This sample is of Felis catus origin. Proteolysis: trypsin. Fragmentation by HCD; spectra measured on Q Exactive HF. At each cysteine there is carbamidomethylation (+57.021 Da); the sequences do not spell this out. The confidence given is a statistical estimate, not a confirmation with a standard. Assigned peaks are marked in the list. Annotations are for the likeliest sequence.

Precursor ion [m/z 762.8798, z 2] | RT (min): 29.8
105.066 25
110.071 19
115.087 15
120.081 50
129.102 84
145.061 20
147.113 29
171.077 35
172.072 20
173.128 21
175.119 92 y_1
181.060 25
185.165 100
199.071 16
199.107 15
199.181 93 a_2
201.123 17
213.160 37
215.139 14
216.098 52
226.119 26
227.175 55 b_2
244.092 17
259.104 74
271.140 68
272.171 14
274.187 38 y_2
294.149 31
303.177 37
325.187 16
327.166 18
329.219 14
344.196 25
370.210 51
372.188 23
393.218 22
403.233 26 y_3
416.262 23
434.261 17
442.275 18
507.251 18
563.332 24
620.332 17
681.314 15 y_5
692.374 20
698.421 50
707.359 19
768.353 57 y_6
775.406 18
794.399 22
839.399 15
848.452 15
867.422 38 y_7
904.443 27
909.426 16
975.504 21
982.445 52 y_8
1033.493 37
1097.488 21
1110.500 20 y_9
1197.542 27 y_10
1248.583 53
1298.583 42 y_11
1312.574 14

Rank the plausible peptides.
  LLTSQDVSYDEVR (firm)

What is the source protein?
Spectrin beta chain (SPTB, A0ABI8ABE0), residues 1294 to 1306.